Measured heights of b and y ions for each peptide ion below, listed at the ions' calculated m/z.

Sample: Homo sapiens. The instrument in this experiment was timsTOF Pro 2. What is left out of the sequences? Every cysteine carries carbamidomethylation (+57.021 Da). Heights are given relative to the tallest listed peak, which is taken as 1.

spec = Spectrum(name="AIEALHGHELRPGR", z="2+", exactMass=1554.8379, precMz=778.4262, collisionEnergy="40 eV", mass_to_charge=np.array([1227.659, 1171.644, 1071.558, 1058.560, 958.474, 921.501, 864.480, 829.432, 692.373, 635.351, 598.378]), y=np.array([0.70, 0.30, 0.80, 1.00, 0.93, 0.70, 0.86, 0.83, 0.96, 0.84, 0.94]), ann=["b11", "y10", "b10", "y9", "b9", "y8", "y7", "b8", "b7", "b6", "y5"])

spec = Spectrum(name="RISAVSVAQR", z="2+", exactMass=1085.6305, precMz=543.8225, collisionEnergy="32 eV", mass_to_charge=np.array([930.537, 912.526, 817.453, 784.468, 730.421, 713.430, 659.383, 614.362, 560.315, 527.330]), y=np.array([0.78, 0.62, 0.37, 0.84, 0.80, 0.22, 0.80, 1.00, 0.76, 0.29]), ann=["y9", "b9", "y8", "b8", "y7", "b7", "y6", "b6", "y5", "b5"])

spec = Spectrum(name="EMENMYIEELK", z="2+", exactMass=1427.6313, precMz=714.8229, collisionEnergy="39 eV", mass_to_charge=np.array([1168.555, 1040.406, 1039.513, 925.470, 794.429, 631.366, 518.282, 504.176]), y=np.array([0.51, 0.20, 0.30, 0.26, 0.53, 0.73, 1.00, 0.51]), ann=["y9", "b8", "y8", "y7", "y6", "y5", "y4", "b4"])

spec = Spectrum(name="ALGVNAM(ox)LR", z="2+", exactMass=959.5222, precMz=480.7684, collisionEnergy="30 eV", mass_to_charge=np.array([889.492, 776.408, 719.387, 620.318, 506.276, 341.218, 288.203, 242.150]), y=np.array([0.44, 0.73, 0.57, 1.00, 0.69, 0.23, 0.62, 0.33]), ann=["y8", "y7", "y6", "y5", "y4", "b4", "y2", "b3"])

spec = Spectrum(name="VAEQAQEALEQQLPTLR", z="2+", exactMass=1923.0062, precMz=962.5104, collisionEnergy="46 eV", mass_to_charge=np.array([1438.717, 1425.770, 984.547, 940.473, 599.388, 499.251, 486.303]), y=np.array([0.47, 0.46, 0.56, 0.72, 1.00, 0.98, 0.98]), ann=["b13", "y12", "y8", "b9", "y5", "b5", "y4"])

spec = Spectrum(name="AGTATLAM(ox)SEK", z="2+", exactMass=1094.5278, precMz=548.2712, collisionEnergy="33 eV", mass_to_charge=np.array([967.477, 949.430, 866.429, 820.387, 795.392, 694.344, 581.260, 363.187, 276.155]), y=np.array([0.67, 0.93, 0.78, 0.72, 0.93, 1.00, 0.81, 0.48, 0.57]), ann=["y9", "b10", "y8", "b9", "y7", "y6", "y5", "y3", "y2"])